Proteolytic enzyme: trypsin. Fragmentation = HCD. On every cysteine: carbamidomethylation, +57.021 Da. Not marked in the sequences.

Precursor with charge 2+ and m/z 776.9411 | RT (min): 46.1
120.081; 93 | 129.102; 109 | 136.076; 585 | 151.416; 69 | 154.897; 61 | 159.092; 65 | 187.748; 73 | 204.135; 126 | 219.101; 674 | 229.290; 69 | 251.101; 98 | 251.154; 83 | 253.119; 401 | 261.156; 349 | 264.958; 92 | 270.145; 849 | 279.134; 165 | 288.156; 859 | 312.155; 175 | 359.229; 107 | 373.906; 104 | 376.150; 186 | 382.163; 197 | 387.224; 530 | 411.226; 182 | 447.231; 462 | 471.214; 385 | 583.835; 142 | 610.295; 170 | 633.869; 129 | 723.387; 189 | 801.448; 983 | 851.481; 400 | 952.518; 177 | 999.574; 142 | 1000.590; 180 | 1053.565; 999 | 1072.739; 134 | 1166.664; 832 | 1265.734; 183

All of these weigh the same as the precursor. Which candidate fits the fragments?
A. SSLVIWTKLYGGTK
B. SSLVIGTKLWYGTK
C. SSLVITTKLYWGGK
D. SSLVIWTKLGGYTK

Option: C; peptide: SSLVITTKLYWGGK. Match counts for b and y ions: 6 for A, 6 for B, 13 for C and 7 for D.

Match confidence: 99%
Ion assignments:
m/z 129.102: y1-H2O
m/z 136.076: Imm-Y
m/z 159.092: Imm-W
m/z 204.135: y2
m/z 261.156: y3
m/z 270.145: b3-H2O
m/z 288.156: b3
m/z 359.229: a4
m/z 387.224: b4
m/z 447.231: y4
m/z 583.835: y10 2+
m/z 610.295: y5
m/z 723.387: y6
m/z 851.481: y7
m/z 952.518: y8
m/z 1053.565: y9
m/z 1166.664: y10
m/z 1265.734: y11